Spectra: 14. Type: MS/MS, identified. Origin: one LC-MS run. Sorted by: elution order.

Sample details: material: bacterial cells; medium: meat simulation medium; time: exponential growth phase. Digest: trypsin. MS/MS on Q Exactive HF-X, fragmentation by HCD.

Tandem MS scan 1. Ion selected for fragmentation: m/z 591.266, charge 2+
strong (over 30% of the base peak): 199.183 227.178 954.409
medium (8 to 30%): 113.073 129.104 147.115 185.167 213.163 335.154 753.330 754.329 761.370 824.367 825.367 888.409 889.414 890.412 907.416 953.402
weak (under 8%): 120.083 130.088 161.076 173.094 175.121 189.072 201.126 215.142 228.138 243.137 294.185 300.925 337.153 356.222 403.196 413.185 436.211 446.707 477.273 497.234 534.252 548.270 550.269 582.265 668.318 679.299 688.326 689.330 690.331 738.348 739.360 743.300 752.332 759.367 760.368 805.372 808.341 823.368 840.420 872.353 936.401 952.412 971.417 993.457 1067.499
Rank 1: GMTSHDC(cam)VFK (prob. 90%)
Ion assignments: 120.08 (imm(F)) | 129.10 (y(1)-H2O) | 130.09 (y(1)-NH3) | 147.12 (y(1)) | 161.08 (a(2)) | 189.07 (b(2)) | 294.19 (y(2)) | 403.20 (y(6) 2+) | 446.71 (y(7) 2+) | 497.23 (y(8) 2+) | 582.27 (precursor-H2O 2+) | 668.32 (y(5)) | 805.37 (y(6)) | 993.46 (y(8))

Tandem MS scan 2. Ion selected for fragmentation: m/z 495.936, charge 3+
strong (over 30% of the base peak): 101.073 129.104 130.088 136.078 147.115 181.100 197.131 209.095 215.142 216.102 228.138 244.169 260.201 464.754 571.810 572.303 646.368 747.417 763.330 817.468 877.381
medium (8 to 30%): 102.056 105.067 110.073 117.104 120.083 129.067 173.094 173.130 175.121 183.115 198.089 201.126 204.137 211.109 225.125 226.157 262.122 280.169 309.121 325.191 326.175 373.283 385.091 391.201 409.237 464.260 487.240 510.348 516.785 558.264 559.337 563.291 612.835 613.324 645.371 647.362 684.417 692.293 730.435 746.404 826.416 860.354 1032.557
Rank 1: EPVQSQSGYHIIK (prob. 99%)
Ion assignments: 101.07 (imm(Q)) | 102.06 (a(1)) | 110.07 (imm(H)) | 129.10 (y(1)-H2O) | 130.09 (y(1)-NH3) | 136.08 (imm(Y)) | 147.12 (y(1)) | 209.10 (b(2)-H2O) | 260.20 (y(2)) | 325.19 (internal PVQ) | 326.18 (b(3)) | 373.28 (y(3)) | 409.24 (y(7) 2+) | 464.26 (y(8)-H2O 2+) | 464.75 (y(8)-NH3 2+) | 510.35 (y(4)) | 516.79 (y(9) 2+) | 571.81 (y(10)-H2O 2+) | 572.30 (y(10)-NH3 2+) | 730.44 (y(6)) | 817.47 (y(7)) | 1032.56 (y(9))

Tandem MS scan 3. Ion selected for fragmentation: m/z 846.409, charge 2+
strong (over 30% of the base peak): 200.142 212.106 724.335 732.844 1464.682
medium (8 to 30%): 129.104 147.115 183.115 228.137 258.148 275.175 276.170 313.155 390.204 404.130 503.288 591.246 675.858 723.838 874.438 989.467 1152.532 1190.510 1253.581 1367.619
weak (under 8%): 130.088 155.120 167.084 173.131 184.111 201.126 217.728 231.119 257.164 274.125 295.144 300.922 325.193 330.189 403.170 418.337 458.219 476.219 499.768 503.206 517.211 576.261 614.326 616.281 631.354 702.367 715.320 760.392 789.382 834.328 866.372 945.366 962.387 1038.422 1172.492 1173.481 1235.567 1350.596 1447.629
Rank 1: NLPNTYDNEQLDQK (prob. 99%)
Ion assignments: 129.10 (y(1)-H2O) | 130.09 (y(1)-NH3) | 147.12 (y(1)) | 184.11 (internal PN-CO) | 200.14 (a(2)) | 212.11 (internal PN) | 228.14 (b(2)) | 257.16 (y(2)-H2O) | 258.15 (y(2)-NH3) | 275.18 (y(2)) | 295.14 (internal PNT-H2O) | 313.16 (internal PNT) | 325.19 (b(3)) | 390.20 (y(3)) | 476.22 (internal PNTY) | 503.29 (y(4)) | 591.25 (internal PNTYD) | 614.33 (y(5)-NH3) | 631.35 (y(5)) | 723.84 (y(12)-H2O 2+) | 724.34 (y(12)-NH3 2+) | 732.84 (y(12) 2+) | 760.39 (y(6)) | 789.38 (y(13) 2+) | 874.44 (y(7)) | 989.47 (y(8)) | 1152.53 (y(9)) | 1172.49 (b(10)-NH3) | 1235.57 (y(10)-H2O) | 1253.58 (y(10)) | 1350.60 (y(11)-NH3) | 1367.62 (y(11)) | 1464.68 (y(12))

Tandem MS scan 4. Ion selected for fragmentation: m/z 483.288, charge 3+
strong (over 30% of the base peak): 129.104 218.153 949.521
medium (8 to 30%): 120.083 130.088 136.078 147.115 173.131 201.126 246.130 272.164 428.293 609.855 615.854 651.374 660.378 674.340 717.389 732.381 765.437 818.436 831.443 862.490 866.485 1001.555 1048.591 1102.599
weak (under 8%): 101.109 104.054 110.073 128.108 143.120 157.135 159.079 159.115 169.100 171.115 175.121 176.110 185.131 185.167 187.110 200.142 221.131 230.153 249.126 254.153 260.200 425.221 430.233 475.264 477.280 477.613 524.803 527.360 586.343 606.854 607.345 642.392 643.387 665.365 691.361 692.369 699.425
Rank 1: KTGLVSYLRPDAK (prob. 99%)
Ion assignments: 101.11 (a(1)) | 129.10 (y(1)-H2O) | 130.09 (y(1)-NH3) | 136.08 (imm(Y)) | 143.12 (internal GL-CO) | 147.12 (y(1)) | 159.08 (internal TG) | 159.12 (internal VS-CO) | 169.10 (internal VS-H2O) | 171.12 (internal GL) | 187.11 (internal VS) | 200.14 (y(2)-H2O) | 201.13 (y(2)-NH3) | 218.15 (y(2)) | 230.15 (b(2)) | 254.15 (internal TGL-H2O) | 272.16 (internal TGL) | 430.23 (y(4)) | 475.26 (y(8) 2+) | 477.28 (precursor-H2O 3+) | 477.61 (precursor-NH3 3+) | 524.80 (y(9) 2+) | 586.34 (y(5)) | 606.85 (b(11)-H2O 2+) | 607.35 (b(11)-NH3 2+) | 609.86 (y(11) 2+) | 615.85 (b(11) 2+) | 651.37 (b(12) 2+) | 660.38 (y(12) 2+) | 699.43 (y(6)) | 862.49 (y(7)) | 949.52 (y(8)) | 1048.59 (y(9))

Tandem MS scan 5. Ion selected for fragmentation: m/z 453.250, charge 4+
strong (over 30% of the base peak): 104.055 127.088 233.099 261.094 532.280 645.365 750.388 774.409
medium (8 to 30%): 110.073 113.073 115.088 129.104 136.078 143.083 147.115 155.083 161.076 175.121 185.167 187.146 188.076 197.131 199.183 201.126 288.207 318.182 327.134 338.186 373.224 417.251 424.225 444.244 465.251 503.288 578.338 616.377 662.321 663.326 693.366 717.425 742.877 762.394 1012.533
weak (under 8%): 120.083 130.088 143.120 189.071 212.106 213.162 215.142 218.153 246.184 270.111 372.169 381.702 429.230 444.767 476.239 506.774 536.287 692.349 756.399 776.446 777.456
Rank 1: VILTAYHPHEIYPTR (prob. 90%)
Ion assignments: 110.07 (imm(H)) | 136.08 (imm(Y)) | 175.12 (y(1)) | 185.17 (a(2)) | 213.16 (b(2)) | 338.19 (y(8) 3+) | 373.22 (y(3)) | 506.77 (y(8) 2+) | 536.29 (y(4)) | 692.35 (y(11) 2+) | 742.88 (y(12) 2+) | 1012.53 (y(8))

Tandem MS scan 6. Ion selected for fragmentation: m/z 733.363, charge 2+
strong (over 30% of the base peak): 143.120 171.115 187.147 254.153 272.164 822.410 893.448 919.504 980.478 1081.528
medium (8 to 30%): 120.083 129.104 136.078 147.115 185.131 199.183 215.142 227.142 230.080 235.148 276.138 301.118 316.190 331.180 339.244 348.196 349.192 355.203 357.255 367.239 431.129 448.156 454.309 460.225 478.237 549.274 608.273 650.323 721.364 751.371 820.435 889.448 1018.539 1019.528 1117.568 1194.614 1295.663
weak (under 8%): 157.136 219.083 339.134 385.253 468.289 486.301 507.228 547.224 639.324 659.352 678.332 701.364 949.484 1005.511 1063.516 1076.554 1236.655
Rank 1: DNAM(ox)VVVITNMDK (prob. 99%)
Ion assignments: 129.10 (y(1)-H2O) | 147.12 (y(1)) | 230.08 (b(2)) | 301.12 (b(3)) | 431.13 (b(4)-NH3) | 448.16 (b(4)) | 507.23 (y(4)) | 547.22 (b(5)) | 608.27 (y(5)) | 701.36 (precursor-CH4SO 2+) | 721.36 (y(6)) | 820.44 (y(7)) | 919.50 (y(8)) | 1236.66 (y(11))

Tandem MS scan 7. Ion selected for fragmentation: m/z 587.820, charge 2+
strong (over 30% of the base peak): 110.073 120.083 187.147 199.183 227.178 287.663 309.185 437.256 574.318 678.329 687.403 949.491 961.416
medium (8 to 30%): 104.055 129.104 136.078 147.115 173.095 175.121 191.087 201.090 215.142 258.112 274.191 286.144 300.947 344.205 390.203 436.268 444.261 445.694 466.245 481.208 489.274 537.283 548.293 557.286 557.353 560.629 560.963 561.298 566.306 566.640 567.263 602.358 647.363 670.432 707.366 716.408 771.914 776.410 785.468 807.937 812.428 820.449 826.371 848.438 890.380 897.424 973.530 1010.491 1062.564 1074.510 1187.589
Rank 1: LDGLEVAAQMK (prob. 90%)
Ion assignments: 104.06 (imm(M)) | 129.10 (y(1)-H2O) | 147.12 (y(1)) | 286.14 (b(3)) | 548.29 (y(5)) | 647.36 (y(6)) | 776.41 (y(7))
Another precursor seems to contribute: M(ox)AGDRLDDAIIHYVR (3+), giving 175.12 (y(1)) | 274.19 (y(2)) | 437.26 (y(3)) | 574.32 (y(4)) | 687.40 (y(5)) | 890.38 (b(8)) | 961.42 (b(9)) | 1074.51 (b(10)) | 1187.59 (b(11))

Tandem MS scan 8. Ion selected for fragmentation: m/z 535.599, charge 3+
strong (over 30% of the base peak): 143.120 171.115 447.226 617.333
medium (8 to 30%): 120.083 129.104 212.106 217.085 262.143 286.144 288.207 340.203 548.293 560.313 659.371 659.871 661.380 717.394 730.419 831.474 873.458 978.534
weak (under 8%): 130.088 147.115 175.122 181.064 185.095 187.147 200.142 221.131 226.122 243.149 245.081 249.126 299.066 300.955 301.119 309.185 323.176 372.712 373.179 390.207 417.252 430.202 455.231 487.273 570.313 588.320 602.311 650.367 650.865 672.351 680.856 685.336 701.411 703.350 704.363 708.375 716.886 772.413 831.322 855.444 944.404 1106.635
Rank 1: DENDDKNIIMEIR (prob. 90%)
Ion assignments: 175.12 (y(1)) | 217.09 (a(2)) | 245.08 (b(2)) | 288.21 (y(2)) | 417.25 (y(3)) | 548.29 (y(4)) | 661.38 (y(5)) | 680.86 (y(11) 2+) | 831.32 (b(7)) | 944.40 (b(8))
Another precursor seems to contribute: GIDPNKFTIGIGQDK (3+), giving 147.12 (y(1)) | 171.12 (b(2)) | 262.14 (y(2)) | 286.14 (b(3)) | 447.23 (y(4)) | 560.31 (y(5)) | 617.33 (y(6)) | 730.42 (y(7)) | 772.41 (b(7)) | 873.46 (b(8)) | 978.53 (y(9)) | 1106.64 (y(10))

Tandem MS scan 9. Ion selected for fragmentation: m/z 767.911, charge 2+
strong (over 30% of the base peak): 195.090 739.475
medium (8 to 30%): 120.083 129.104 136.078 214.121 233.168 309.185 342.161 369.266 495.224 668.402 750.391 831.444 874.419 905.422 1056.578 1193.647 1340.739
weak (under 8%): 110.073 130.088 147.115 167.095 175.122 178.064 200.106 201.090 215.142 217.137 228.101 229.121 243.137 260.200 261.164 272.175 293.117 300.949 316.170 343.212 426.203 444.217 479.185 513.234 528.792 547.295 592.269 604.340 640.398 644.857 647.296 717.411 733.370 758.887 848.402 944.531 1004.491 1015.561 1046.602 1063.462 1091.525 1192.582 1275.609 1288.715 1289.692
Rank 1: GHFFDTETQLVIK (prob. 90%)
Ion assignments: 110.07 (imm(H)) | 120.08 (imm(F)) | 129.10 (y(1)-H2O) | 130.09 (y(1)-NH3) | 147.12 (y(1)) | 167.10 (a(2)) | 195.09 (b(2)) | 260.20 (y(2)) | 342.16 (b(3)) | 1063.46 (b(9)) | 1193.65 (y(10)) | 1275.61 (b(11)) | 1340.74 (y(11))
Another precursor seems to contribute: IDYEAINGLATEAR (2+), giving 175.12 (y(1)) | 229.12 (b(2)) | 592.27 (b(5)) | 831.44 (y(8)) | 944.53 (y(9)) | 1015.56 (y(10))

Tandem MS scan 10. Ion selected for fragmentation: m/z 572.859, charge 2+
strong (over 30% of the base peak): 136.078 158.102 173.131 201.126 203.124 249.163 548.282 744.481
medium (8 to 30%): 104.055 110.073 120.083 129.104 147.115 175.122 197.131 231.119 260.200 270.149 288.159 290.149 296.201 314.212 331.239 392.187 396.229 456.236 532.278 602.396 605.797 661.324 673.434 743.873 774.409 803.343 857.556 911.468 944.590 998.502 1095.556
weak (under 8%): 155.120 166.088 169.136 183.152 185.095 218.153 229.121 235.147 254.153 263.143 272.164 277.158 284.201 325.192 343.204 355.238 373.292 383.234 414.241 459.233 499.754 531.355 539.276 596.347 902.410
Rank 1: SLSIAAASIIAK (prob. 99%)
Ion assignments: 129.10 (y(1)-H2O) | 147.12 (y(1)) | 173.13 (a(2)) | 201.13 (b(2)) | 218.15 (y(2)) | 254.15 (internal SIA-H2O) | 270.15 (b(3)-H2O) | 272.16 (internal SIA) | 288.16 (b(3)) | 314.21 (y(3)-NH3) | 331.24 (y(3)) | 343.20 (internal SIAA) | 383.23 (b(4)-H2O) | 531.36 (y(5)) | 596.35 (b(7)-H2O) | 602.40 (y(6)) | 673.43 (y(7)) | 857.56 (y(9)) | 944.59 (y(10))
Another precursor seems to contribute: MVYIDPSHLELEDR (3+), giving 175.12 (y(1)) | 231.12 (b(2)) | 290.15 (y(2)) | 532.28 (y(4)) | 661.32 (y(5)) | 774.41 (y(6)) | 911.47 (y(7)) | 998.50 (y(8)) | 1095.56 (y(9))

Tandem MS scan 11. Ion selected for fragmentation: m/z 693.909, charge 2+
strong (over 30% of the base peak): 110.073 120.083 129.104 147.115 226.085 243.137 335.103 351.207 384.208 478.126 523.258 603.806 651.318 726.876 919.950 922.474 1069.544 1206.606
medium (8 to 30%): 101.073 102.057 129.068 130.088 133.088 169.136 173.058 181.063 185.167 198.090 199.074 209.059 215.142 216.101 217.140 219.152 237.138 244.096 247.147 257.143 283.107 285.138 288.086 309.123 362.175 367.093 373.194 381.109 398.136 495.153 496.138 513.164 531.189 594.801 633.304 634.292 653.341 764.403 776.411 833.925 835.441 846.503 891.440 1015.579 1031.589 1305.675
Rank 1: LEIGQSITIGDLK (prob. 90%)
Ion assignments: 130.09 (y(1)-NH3) | 147.12 (y(1)) | 215.14 (a(2)) | 243.14 (b(2)) | 846.50 (y(8)) | 1031.59 (y(10))

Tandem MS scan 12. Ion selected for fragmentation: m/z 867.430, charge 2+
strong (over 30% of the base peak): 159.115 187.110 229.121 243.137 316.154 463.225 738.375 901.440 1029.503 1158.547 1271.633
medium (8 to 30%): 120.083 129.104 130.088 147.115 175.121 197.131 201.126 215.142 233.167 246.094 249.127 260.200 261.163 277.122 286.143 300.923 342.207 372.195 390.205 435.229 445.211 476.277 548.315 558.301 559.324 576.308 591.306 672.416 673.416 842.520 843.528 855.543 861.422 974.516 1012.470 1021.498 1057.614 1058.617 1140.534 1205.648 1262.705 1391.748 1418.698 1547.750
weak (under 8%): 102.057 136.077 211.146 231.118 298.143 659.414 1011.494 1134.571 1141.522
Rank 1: SVEFLEQYFDSEIK (prob. 99%)
Ion assignments: 102.06 (imm(E)) | 120.08 (imm(F)) | 129.10 (y(1)-H2O) | 130.09 (y(1)-NH3) | 136.08 (imm(Y)) | 147.12 (y(1)) | 159.12 (a(2)) | 187.11 (b(2)) | 201.13 (internal VE-CO) | 229.12 (internal VE) | 233.17 (internal FL-CO) | 249.13 (internal EF-CO) | 260.20 (y(2)) | 261.16 (internal FL) | 277.12 (internal EF) | 298.14 (b(3)-H2O) | 316.15 (b(3)) | 372.20 (internal EFL-H2O) | 390.21 (internal EFL) | 435.23 (a(4)) | 445.21 (b(4)-H2O) | 463.23 (b(4)) | 476.28 (y(4)) | 548.32 (a(5)) | 558.30 (b(5)-H2O) | 576.31 (b(5)) | 591.31 (y(5)) | 738.38 (y(6)) | 901.44 (y(7)) | 1011.49 (y(8)-H2O) | 1012.47 (y(8)-NH3) | 1029.50 (y(8)) | 1140.53 (y(9)-H2O) | 1141.52 (y(9)-NH3) | 1158.55 (y(9)) | 1271.63 (y(10)) | 1418.70 (y(11)) | 1547.75 (y(12))
Another precursor seems to contribute: EIVEGFSQGILGDVIR (2+), giving 175.12 (y(1)) | 243.14 (b(2)) | 342.21 (b(3)) | 559.32 (y(5)) | 672.42 (y(6)) | 842.52 (y(8)) | 1057.61 (y(10))

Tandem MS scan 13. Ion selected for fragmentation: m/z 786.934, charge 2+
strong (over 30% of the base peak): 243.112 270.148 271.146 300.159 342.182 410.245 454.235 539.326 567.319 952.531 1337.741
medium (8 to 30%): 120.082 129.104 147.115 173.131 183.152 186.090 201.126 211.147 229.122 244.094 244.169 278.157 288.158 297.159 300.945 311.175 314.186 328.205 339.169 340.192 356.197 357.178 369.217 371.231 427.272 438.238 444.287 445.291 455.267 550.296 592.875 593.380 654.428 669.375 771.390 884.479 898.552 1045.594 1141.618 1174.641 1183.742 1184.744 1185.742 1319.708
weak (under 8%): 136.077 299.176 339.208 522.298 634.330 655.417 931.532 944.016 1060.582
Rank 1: IDAVEM(ox)LMPSLLPK (prob. 85%); else something unlisted (prob. 15%)
Ion assignments: 129.10 (y(1)-H2O) | 147.12 (y(1)) | 201.13 (a(2)) | 229.12 (b(2)) | 244.17 (y(2)) | 300.16 (b(3)) | 654.43 (y(6)) | 898.55 (y(8)) | 1045.59 (y(9)) | 1174.64 (y(10))

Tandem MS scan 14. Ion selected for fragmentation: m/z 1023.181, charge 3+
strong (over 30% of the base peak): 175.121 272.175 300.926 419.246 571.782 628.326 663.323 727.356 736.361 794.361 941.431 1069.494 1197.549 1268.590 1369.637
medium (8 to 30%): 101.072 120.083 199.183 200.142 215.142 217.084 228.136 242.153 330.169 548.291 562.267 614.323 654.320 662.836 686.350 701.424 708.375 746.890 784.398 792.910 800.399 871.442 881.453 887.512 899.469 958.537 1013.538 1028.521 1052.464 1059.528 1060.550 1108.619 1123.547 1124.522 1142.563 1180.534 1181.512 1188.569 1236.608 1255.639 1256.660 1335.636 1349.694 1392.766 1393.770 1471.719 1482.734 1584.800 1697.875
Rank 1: ETADRLNVENISEIITAQQFMDEFPR via the M+1 peak (prob. 90%)
Ion assignments: 101.07 (imm(Q)) | 120.08 (imm(F)) | 175.12 (y(1)) | 200.14 (internal LN-CO) | 215.14 (internal IT) | 217.08 (internal SE) | 228.14 (internal LN) | 272.18 (y(2)) | 330.17 (internal ISE) | 419.25 (y(3)) | 548.29 (y(4)) | 571.78 (b(10) 2+) | 628.33 (b(11) 2+) | 662.84 (b(12)-H2O 2+) | 663.32 (b(12)-NH3 2+) | 686.35 (b(6)) | 727.36 (b(13)-H2O 2+) | 736.36 (b(13) 2+) | 784.40 (b(14)-NH3 2+) | 792.91 (b(14) 2+) | 794.36 (y(6)) | 800.40 (b(7)) | 881.45 (b(8)-H2O) | 899.47 (b(8)) | 941.43 (y(7)) | 1028.52 (b(9)) | 1052.46 (y(8)-NH3) | 1069.49 (y(8)) | 1142.56 (b(10)) | 1180.53 (y(9)-NH3) | 1197.55 (y(9)) | 1255.64 (b(11)) | 1268.59 (y(10)) | 1369.64 (y(11)) | 1471.72 (b(13)) | 1482.73 (y(12)) | 1584.80 (b(14)) | 1697.88 (b(15))